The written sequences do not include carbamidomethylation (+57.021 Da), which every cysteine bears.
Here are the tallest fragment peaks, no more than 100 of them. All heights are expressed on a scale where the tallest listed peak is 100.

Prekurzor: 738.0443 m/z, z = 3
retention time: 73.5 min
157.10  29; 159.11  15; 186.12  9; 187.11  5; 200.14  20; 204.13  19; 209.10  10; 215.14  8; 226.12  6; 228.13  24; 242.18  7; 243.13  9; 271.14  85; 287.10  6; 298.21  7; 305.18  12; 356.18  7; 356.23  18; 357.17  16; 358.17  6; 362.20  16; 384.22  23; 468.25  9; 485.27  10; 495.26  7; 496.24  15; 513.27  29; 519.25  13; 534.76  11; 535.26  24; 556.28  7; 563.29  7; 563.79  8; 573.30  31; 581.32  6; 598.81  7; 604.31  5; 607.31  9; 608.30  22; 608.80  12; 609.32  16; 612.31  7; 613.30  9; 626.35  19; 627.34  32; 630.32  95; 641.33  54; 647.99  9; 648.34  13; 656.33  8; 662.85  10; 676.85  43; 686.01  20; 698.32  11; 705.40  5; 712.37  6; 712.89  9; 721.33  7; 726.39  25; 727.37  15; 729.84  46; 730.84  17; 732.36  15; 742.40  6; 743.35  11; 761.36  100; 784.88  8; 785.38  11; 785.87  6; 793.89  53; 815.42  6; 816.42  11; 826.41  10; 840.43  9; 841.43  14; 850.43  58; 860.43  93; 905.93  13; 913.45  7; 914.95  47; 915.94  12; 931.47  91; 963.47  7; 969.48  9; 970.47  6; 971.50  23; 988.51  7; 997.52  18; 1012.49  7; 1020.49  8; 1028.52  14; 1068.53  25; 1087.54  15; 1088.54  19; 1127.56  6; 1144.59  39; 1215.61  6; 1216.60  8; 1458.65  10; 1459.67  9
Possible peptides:
  GVNLEIKGGEFHAVMGPNGTGK: 0.99
Chemical formula: C96H154N28O30S
Monoisotopic mass: 2211.1106 Da
Explained intensity: 77%
Cleavages seen: 16 of 21
From protein: YurY (BATR1942_14270, A0ABN3ZCF9)
Position in protein: 23-44
Protein's organism: Bacillus atrophaeus
Order not shown by the fragments: G1-V2, G8-E10, P17-N18, G21-K22
Ions assigned:
- 157.10: b2
- 186.12: y2-H2O
- 187.11: y2-NH3
- 200.14: NL-CO internal
- 204.13: y2
- 209.10: HA internal
- 215.14: LE-CO internal
- 228.13: NL internal
- 242.18: IK internal
- 243.13: LE internal
- 271.14: b3
- 305.18: y3
- 356.23: a4
- 357.17: NLE internal
- 362.20: y4
- 384.22: b4
- 485.27: a5
- 495.26: b5-H2O
- 496.24: b5-NH3
- 513.27: b5
- 534.76: y11(2+)
- 556.28: y6-NH3
- 563.79: b11-H2O(2+)
- 573.30: y6
- 608.30: y12(2+)
- 609.32: b6-NH3
- 612.31: y7-H2O
- 613.30: y7-NH3
- 626.35: b6
- 630.32: y7
- 641.33: b12(2+)
- 647.99: y19(3+)
- 676.85: b13(2+)
- 686.01: y20(3+)
- 721.33: y15-NH3(2+)
- 726.39: b14(2+)
- 729.84: y15(2+)
- 732.36: precursor-NH3(3+)
- 743.35: y8-H2O
- 761.36: y8
- 784.88: y16-H2O(2+)
- 785.38: y16-NH3(2+)
- 793.89: y16(2+)
- 841.43: y17-H2O(2+)
- 850.43: y17(2+)
- 860.43: y9
- 905.93: y18-H2O(2+)
- 913.45: y10-H2O
- 914.95: y18(2+)
- 931.47: y10
- 971.50: y19(2+)
- 997.52: b10
- 1028.52: y20(2+)
- 1068.53: y11
- 1127.56: b11-NH3
- 1144.59: b11
- 1215.61: y12
- 1216.60: y12+i

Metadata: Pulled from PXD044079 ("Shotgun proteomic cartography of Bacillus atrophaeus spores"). The analysed material came from Bacillus atrophaeus ATCC 9372. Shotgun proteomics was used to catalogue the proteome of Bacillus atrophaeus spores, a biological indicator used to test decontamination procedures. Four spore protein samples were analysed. Recorded for this sample: strain: ATCC 9372; material: spores; extract: SDS-PAGE single band, trypsin digest. Protease: trypsin. Spectrometer: Q Exactive HF.